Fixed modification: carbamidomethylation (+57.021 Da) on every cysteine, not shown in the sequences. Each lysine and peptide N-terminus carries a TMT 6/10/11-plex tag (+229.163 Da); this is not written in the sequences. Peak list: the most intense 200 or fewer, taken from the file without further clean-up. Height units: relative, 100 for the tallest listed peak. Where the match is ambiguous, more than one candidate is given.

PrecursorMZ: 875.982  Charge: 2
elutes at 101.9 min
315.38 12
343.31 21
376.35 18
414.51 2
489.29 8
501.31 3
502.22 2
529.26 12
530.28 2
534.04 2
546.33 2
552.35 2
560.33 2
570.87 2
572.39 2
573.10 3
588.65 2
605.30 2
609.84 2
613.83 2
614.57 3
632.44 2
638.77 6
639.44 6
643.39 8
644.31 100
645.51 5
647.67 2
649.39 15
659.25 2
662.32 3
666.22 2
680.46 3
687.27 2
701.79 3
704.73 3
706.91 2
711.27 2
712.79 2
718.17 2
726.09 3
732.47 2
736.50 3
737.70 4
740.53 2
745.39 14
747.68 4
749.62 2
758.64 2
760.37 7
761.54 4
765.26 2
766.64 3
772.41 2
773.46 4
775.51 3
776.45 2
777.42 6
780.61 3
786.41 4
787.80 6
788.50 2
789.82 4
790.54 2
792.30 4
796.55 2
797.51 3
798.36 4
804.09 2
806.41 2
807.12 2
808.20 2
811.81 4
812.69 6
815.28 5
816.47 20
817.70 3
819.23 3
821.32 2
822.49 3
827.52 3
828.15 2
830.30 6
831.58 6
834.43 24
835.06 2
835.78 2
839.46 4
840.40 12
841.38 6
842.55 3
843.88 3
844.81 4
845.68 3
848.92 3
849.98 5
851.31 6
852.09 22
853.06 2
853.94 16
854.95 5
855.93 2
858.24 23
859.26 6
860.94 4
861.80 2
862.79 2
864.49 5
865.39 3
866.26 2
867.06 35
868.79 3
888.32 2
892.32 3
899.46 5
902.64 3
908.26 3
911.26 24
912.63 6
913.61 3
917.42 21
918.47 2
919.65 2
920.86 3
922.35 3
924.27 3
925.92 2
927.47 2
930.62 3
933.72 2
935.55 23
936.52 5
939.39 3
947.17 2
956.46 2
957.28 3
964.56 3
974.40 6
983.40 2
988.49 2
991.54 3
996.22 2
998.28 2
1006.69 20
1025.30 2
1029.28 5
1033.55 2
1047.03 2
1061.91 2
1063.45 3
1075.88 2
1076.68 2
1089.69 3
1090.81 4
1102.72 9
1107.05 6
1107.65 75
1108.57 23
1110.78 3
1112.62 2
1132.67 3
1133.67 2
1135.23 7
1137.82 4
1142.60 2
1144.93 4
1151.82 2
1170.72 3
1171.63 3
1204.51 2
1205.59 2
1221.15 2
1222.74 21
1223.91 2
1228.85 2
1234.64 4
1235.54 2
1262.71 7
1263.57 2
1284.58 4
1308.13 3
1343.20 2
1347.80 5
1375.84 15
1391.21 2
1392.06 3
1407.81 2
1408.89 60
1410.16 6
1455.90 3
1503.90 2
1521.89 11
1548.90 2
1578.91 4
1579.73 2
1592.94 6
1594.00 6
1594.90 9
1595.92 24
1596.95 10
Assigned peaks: 376.35 (y1+ +K), 489.29 (y2+ +I), 649.39 (y3+ +C), 777.42 (y4+ +Q), 834.43 (y5+ +G), 935.55 (y6+ +T), 1006.69 (y7+ +A), 1107.65 (y8+ +T), 1222.74 (y9+ +D), 1408.89 (y10+ +W), 343.31 (b1+ +I), 529.26 (b2+ +W), 644.31 (b3+ +D), 745.39 (b4+ +T), 816.47 (b5+ +A), 917.42 (b6+ +T), 1102.72 (b8+ +GQ), 1262.71 (b9+ +C), 1375.84 (b10+ +I), 1089.69 (y8-H2O+), 899.46 (b6-H2O+), 315.38 (a1+), 501.31 (a2+), 867.06 (precursor-H2O++), 530.28 (b2+ isotope), 645.51 (b3+ isotope), 918.47 (b6+ isotope), 936.52 (y6+ isotope), 1108.57 (y8+ isotope), 1223.91 (y9+ isotope), 1263.57 (b9+ isotope)
Candidates, best first:
  IWDTATGQCIK [near certain, 99%]
Molecular formula: C72[13C]8H129N17[15N]2O22S; Monoisotopic mass: 1749.9489 Da; Explained intensity: 48%; Cleavages seen: 10 of 10; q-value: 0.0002; Species: Paratrimastix pyriformis

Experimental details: The sample is from Paratrimastix pyriformis. The sample: material: cells; tmt channels: differential centrifugation subcellular fractions (LOPIT). The digestion used trypsin. The spectra come from Orbitrap Fusion, and fragmentation was by CID. Fragment m/z values are accurate only to about 0.5.